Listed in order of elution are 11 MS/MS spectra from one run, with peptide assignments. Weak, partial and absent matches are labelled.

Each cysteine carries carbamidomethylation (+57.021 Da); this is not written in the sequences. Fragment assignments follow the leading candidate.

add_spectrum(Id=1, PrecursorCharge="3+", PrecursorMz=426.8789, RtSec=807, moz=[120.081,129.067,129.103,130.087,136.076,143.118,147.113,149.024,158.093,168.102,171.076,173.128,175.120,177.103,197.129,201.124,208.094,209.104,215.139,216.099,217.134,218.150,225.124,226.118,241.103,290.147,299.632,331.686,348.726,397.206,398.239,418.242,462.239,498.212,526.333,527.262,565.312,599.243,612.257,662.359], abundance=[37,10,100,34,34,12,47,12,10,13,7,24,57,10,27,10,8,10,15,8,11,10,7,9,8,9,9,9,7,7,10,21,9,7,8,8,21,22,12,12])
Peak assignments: 175.120 (y1), 290.147 (y2), 418.242 (y3), 565.312 (y4), 662.359 (y5), 331.686 (y5++), 216.099 (b2), 158.093 (y1-NH3), 599.243 (b5-NH3), 299.632 (b5-H2O++), 120.081 (imm F)
Suggested sequence: QSERDPFKDR at M+1 (confidence 99%)
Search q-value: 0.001; Neutral mass: 1277.615 Da (M+1 peak); Order taken from the database: Q1-S2, E3-D5

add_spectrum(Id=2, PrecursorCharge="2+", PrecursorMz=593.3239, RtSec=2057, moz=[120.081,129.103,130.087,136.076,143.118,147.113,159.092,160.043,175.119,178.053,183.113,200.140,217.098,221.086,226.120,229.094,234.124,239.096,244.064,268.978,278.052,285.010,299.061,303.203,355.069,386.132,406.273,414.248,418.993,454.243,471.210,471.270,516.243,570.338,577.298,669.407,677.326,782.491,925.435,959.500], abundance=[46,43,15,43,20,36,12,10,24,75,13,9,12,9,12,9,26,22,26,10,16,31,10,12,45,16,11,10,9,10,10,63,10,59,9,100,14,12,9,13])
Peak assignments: 175.119 (y1), 471.270 (y4), 570.338 (y5), 669.407 (y6), 782.491 (y7), 516.243 (b5), 454.243 (y4-NH3), 386.132 (b4-NH3)
Suggested sequence: SSNNLVVPQAR at M+1 (confidence 99%)
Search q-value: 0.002; Neutral mass: 1184.633 Da (M+1 peak); Order taken from the database: S1-N4, P8-A10

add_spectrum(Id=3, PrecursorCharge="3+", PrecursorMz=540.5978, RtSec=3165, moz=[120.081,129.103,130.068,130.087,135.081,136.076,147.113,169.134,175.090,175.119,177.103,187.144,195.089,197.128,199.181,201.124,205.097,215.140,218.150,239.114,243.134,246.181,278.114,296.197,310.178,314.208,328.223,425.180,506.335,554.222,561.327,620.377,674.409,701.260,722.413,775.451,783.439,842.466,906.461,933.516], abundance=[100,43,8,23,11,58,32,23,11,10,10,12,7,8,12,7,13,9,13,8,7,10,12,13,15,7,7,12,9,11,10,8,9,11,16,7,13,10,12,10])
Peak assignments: 147.113 (y1), 310.178 (y2), 722.413 (y6), 239.114 (b2), 425.180 (b4), 554.222 (b5), 701.260 (b6), 129.103 (y1-H2O), 130.087 (y1-NH3), 136.076 (imm Y)
Suggested sequence: THDAEM(ox)PVGIIEYK at M+1 (confidence 99%)
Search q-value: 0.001; Neutral mass: 1618.772 Da (M+1 peak); Order taken from the database: T1-H2, D3-A4, P7-V8, G9-E12

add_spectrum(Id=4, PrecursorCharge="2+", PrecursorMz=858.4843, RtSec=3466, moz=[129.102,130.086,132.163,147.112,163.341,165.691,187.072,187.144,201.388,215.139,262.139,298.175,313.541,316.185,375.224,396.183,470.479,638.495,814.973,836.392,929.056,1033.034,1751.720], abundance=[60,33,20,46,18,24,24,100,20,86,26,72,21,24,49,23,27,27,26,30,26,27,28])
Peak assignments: 147.112 (y1), 262.139 (y2), 375.224 (y3), 215.139 (b2), 316.185 (b3), 129.102 (y1-H2O), 130.086 (y1-NH3), 298.175 (b3-H2O), 187.144 (a2), 187.072 (internal-GE)
Suggested sequence: TITVSTNKGEPIVLDK at M+1 (confidence 90%)
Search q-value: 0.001; Neutral mass: 1714.954 Da (M+1 peak); Order taken from the database: T1-I2, V4-V13

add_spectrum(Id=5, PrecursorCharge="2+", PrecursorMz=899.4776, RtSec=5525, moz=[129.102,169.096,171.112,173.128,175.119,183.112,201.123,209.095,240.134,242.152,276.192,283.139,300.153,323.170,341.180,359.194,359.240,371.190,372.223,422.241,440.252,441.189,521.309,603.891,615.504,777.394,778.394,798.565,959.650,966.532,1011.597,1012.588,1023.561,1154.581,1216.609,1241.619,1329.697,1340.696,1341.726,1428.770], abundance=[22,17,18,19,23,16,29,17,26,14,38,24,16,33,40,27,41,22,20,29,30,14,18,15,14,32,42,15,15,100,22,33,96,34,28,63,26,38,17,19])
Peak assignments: 175.119 (y1), 359.240 (y3), 966.532 (y9), 1023.561 (y10), 1241.619 (y12), 1340.696 (y13), 359.194 (b4), 1154.581 (b12), 240.134 (b3-H2O), 341.180 (b4-H2O), 440.252 (b5-H2O), 171.112 (internal-AV), 173.128 (internal-TV-CO), 183.112 (internal-TV-H2O), 201.123 (internal-TV), 300.153 (internal-DAL), 323.170 (internal-PPQ)
Suggested sequence: GTVTVVSMGPPQAVDALR (confidence 90%)
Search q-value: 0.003; Neutral mass: 1796.941 Da; Order taken from the database: G1-T4, S7-M8, P10-Q12, A13-D15, A16-L17

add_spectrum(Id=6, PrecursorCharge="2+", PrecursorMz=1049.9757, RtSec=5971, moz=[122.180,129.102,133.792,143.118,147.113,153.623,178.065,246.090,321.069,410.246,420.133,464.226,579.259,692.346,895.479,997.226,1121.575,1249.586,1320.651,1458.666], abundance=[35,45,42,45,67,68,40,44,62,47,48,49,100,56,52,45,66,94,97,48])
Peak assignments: 147.113 (y1), 464.226 (y4), 579.259 (y5), 692.346 (y6), 1249.586 (y12), 1320.651 (y13), 246.090 (b3), 129.102 (y1-H2O), 321.069 (internal-CC), 420.133 (internal-CCV)
Suggested sequence: GMGICCVAGCGGLIIDESTK at M+1 (confidence 90%)
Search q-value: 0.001; Neutral mass: 2097.937 Da (M+1 peak); Order taken from the database: G1-G3, I4-V7, G9-I14, E17-T19

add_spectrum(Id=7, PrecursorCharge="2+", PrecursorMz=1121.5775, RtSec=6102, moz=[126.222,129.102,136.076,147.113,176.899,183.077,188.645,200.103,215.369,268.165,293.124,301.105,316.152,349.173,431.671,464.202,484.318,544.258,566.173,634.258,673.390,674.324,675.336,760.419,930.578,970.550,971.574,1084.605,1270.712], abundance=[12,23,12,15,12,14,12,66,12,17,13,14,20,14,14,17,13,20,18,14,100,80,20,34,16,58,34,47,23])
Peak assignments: 147.113 (y1), 673.390 (y6), 760.419 (y7), 970.550 (y9), 1084.605 (y10), 1270.712 (y12), 200.103 (b2), 129.102 (y1-H2O), 183.077 (b2-NH3), 316.152 (internal-ISD)
Suggested sequence: AQISDLDIDSVNPISPQTSLK at M+1 (confidence 90%)
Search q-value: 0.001; Neutral mass: 2241.140 Da (M+1 peak); Order taken from the database: A1-Q2, I3-D9, S10-V11, P13-I14, P16-L20

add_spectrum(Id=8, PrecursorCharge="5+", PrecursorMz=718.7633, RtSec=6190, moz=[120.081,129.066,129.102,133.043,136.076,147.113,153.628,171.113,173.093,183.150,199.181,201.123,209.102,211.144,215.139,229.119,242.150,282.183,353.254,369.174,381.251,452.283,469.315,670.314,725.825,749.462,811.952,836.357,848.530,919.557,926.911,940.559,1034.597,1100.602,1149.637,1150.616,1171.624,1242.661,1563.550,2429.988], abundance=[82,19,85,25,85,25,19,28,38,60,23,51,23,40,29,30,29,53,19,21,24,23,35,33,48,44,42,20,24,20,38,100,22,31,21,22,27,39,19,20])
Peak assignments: 147.113 (y1), 940.559 (y9), 1100.602 (y10), 1171.624 (y11), 1242.661 (y12), 811.952 (y16++), 725.825 (b12++), 926.911 (b15++), 129.102 (y1-H2O), 242.150 (internal-AVA), 282.183 (internal-PLA), 381.251 (internal-PLAV), 133.043 (imm C(cam))
Suggested sequence: KPPM(ox)VDHEWADQLCEIPLAVAACPTAAVRPTK at M+2 (confidence 85%) / other (confidence 15%)
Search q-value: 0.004; Neutral mass: 3588.780 Da (M+2 peak); Order taken from the database: K1-Q12, L13-E15, P17-V20, P24-T31

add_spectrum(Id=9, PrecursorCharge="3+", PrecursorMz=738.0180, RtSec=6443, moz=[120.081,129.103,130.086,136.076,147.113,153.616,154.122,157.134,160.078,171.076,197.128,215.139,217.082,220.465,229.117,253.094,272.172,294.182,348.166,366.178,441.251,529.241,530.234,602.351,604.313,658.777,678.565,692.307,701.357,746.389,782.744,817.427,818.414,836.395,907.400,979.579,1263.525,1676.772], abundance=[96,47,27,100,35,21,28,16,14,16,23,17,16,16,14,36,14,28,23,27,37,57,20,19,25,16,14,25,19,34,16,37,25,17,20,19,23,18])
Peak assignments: 147.113 (y1), 294.182 (y2), 441.251 (y3), 604.313 (y4), 746.389 (y6), 817.427 (y7), 253.094 (b2), 366.178 (b3), 529.241 (b4), 692.307 (b5), 907.400 (b7), 129.103 (y1-H2O), 130.086 (y1-NH3), 348.166 (b3-H2O), 1263.525 (b11-H2O), 197.128 (internal-TL-H2O), 215.139 (internal-TL), 217.082 (internal-TD), 229.117 (internal-DI), 120.081 (imm F), 136.076 (imm Y)
Suggested sequence: HDIYYNTTDGTLAAAYFFK at M+1 (confidence 99%)
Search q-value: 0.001; Neutral mass: 2211.032 Da (M+1 peak); Order taken from the database: H1-D2, N6-T7, T8-L12

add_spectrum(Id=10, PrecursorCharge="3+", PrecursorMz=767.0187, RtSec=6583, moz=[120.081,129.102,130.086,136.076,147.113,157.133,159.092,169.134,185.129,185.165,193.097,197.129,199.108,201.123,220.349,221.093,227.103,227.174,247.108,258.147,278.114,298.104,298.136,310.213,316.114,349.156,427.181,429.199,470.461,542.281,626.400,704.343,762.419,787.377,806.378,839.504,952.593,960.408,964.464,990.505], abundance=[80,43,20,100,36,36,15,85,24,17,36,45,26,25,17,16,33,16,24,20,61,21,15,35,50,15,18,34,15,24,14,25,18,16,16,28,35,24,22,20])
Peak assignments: 147.113 (y1), 704.343 (y6), 221.093 (b2), 278.114 (b3), 349.156 (b4), 129.102 (y1-H2O), 130.086 (y1-NH3), 258.147 (y2-H2O), 193.097 (a2), 429.199 (internal-DELA), 120.081 (imm F), 136.076 (imm Y)
Suggested sequence: GYGAPESEFPSEVLMDELAEK at M+1 (confidence 65%) / other (confidence 35%)
Neutral mass: 2298.034 Da (M+1 peak)

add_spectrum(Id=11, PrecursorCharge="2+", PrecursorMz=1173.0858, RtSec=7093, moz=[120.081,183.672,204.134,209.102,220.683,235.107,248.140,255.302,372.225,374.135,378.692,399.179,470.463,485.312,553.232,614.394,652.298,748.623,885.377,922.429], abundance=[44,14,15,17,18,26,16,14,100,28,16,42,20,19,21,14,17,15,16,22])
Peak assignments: 204.134 (y2), 372.225 (y4), 485.312 (y5), 374.135 (b3-NH3), 248.140 (a2), 235.107 (internal-FS), 553.232 (internal-PYYE), 652.298 (internal-PYYEV), 120.081 (imm F)
Suggested sequence: QFDFSDPYYEVAQAVVLPAGK at M+1 (confidence 60%) / other (confidence 40%)
Neutral mass: 2344.157 Da (M+1 peak)

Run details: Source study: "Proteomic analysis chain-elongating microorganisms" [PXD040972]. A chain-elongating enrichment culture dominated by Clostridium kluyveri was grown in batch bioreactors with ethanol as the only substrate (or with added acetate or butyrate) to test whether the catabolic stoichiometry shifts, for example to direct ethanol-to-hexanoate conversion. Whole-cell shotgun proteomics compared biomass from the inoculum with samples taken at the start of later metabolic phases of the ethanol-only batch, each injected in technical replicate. Sample conditions: organism: Clostridium kluyveri-dominated enrichment culture; material: cell pellet; medium: mineral medium. Enzyme: trypsin. Fragmentation was carried out by HCD, with Q Exactive as the instrument.